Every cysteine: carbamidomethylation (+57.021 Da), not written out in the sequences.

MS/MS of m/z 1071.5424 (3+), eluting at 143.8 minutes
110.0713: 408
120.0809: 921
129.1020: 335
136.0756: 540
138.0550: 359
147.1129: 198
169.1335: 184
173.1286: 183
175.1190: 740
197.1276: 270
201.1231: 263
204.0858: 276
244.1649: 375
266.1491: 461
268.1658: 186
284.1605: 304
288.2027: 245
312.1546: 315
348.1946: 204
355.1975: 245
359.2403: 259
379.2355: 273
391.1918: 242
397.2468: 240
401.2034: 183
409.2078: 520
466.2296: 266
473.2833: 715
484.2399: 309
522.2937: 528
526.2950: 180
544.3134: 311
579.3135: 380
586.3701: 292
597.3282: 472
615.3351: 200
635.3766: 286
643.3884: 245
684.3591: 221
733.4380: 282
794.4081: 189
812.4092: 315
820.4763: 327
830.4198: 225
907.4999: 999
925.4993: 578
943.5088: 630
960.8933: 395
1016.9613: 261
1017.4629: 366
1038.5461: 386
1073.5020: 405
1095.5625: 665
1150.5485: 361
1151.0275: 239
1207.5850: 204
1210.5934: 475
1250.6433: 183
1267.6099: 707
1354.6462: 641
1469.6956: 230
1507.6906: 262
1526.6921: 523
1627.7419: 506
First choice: ETVATLSQIPVSIFVTGDSGN(deam)GMSSFINALR
Estimated probability: 99%
Mods: deamidation on N21; Theoretical neutral mass: 3211.6071 Da; Share of listed intensity explained: 62%; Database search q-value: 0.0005; Observed mass: 3211.605 Da; Stretches of unproven order: E1-A4, T5-L6, S7-Q8, P10-V15, G17-D18
Marked peaks:
110.0713: 408 ?
120.0809: 921 imm. F
129.1020: 335 ?
136.0756: 540 ?
138.0550: 359 ?
147.1129: 198 ?
169.1335: 184 int(PV-CO)
173.1286: 183 int(TV-CO)
175.1190: 740 y1
197.1276: 270 int(PV)
201.1231: 263 int(TV)
204.0858: 276 ?
244.1649: 375 ?
266.1491: 461 int(PVS-H2O)
268.1658: 186 ?
284.1605: 304 int(PVS)
288.2027: 245 y2
312.1546: 315 b3-H2O
348.1946: 204 int(SIF)
355.1975: 245 ?
359.2403: 259 y3
379.2355: 273 ?
391.1918: 242 ?
397.2468: 240 int(IPVS)
401.2034: 183 b4
409.2078: 520 ?
466.2296: 266 ?
473.2833: 715 y4
484.2399: 309 b5-H2O
522.2937: 528 ?
526.2950: 180 ?
544.3134: 311 int(PVSIF)
579.3135: 380 ?
586.3701: 292 y5
597.3282: 472 b6-H2O
615.3351: 200 b6
635.3766: 286 ?
643.3884: 245 ?
684.3591: 221 b7-H2O
733.4380: 282 y6
794.4081: 189 ?
812.4092: 315 b8-H2O
820.4763: 327 y7
830.4198: 225 b8
907.4999: 999 y8
925.4993: 578 b9-H2O
943.5088: 630 b9
960.8933: 395 ?
1016.9613: 261 ?
1017.4629: 366 ?
1038.5461: 386 y9
1073.5020: 405 ?
1095.5625: 665 y10
1150.5485: 361 ?
1151.0275: 239 ?
1207.5850: 204 ?
1210.5934: 475 y11
1250.6433: 183 ?
1267.6099: 707 y12
1354.6462: 641 y13
1469.6956: 230 ?
1507.6906: 262 ?
1526.6921: 523 y15
1627.7419: 506 y16

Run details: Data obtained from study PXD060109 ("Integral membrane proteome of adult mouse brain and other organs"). The analysed material came from Mus musculus. Membrane preparations extracted with 100 mM Na2CO3 pH 11, pellets solubilized in ComplexioLyte91, short SDS-PAGE, in-gel tryptic digestion; nanoLC C18 reversed-phase, LTQ Orbitrap XL (also Q Exactive HF-X), label-free quantification. Sample conditions: genotype: wild type; material: lung; extract: integral membrane fraction (carbonate-extracted); time: adult. Peptides were generated by digestion with trypsin.